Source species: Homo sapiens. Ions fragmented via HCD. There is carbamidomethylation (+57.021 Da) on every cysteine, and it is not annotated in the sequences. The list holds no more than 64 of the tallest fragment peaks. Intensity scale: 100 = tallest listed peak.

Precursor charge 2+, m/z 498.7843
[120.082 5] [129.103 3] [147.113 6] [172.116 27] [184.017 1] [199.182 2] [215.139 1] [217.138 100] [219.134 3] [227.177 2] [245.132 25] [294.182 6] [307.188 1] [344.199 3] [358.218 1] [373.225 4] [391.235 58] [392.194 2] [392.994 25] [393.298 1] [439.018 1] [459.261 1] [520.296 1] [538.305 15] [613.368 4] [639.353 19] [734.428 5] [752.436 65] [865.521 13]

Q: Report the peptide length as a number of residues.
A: Length: 8 residues.

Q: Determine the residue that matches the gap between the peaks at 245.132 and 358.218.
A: Between the peaks lies a gap of 113.086, matching leucine or isoleucine (L/I), for which the residue mass is 113.084.

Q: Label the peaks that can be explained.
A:
147.113 y1
294.182 y2
391.235 y3
538.305 y4
639.353 y5
752.436 y6
865.521 y7
245.132 b2
358.218 b3
459.261 b4
129.103 y1-H2O
373.225 y3-H2O
520.296 y4-H2O
734.428 y6-H2O
217.138 a2
199.182 internal IL-CO
215.139 internal LT
227.177 internal IL
120.082 F immonium

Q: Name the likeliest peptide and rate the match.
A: MILTFPFK
Confidence: 99%

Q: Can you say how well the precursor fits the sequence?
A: The m/z should be 498.7830 in theory, so the error is +2.6 ppm.

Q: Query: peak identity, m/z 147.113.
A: m/z 147.113 is due to y1, that is, the last residue (K), charge 1+.